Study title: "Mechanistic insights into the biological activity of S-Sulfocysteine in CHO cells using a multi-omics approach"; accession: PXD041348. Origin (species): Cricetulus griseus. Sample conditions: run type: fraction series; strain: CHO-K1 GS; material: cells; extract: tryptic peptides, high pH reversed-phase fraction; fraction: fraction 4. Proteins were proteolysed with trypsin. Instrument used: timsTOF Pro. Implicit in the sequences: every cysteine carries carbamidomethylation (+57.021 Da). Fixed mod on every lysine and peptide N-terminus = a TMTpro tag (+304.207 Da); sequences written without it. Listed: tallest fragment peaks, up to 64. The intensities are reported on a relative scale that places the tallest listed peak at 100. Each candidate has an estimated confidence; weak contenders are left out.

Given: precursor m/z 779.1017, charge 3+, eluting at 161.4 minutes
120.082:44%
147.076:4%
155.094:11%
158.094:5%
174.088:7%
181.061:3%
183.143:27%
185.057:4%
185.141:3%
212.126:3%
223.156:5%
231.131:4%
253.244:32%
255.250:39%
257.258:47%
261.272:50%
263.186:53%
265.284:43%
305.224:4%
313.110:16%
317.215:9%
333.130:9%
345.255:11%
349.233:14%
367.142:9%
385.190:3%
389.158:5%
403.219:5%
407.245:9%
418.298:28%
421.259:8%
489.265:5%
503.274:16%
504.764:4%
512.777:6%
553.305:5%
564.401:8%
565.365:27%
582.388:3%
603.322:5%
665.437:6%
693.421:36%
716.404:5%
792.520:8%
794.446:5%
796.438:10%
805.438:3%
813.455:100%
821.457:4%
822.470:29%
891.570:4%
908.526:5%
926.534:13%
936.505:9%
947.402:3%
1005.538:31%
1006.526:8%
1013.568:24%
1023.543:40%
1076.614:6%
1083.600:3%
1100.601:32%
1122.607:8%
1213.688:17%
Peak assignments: {"F immonium": 120.082, "y(1)-NH3": 158.094, "b(1)": 418.298, "b(2)": 565.365, "y(5)": 603.322, "a(3)": 665.437, "b(3)": 693.421, "y(6)": 716.404, "y(7)-NH3": 796.438, "b(4)-NH3": 805.438, "y(7)": 813.455, "b(4)": 822.470, "y(8)-H2O": 908.526, "y(8)": 926.534, "b(5)": 936.505, "b(6)-H2O": 1005.538, "b(6)-NH3": 1006.526, "y(9)": 1013.568, "b(6)": 1023.543, "y(10)": 1100.601, "b(7)": 1122.607, "y(11)": 1213.688}
Possible peptides:
1) LFQENSVLSSLPLNSLNR - near certain, 99%
Formula: C97[13C]7H172N26[15N]2O32
Theoretical neutral mass: 2334.2868 Da
Matched intensity: 48%
Backbone bonds with an ion: 13 of 17
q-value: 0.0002
Precursor neutral mass: 2334.283 Da
Stretches of unproven order: N14-R18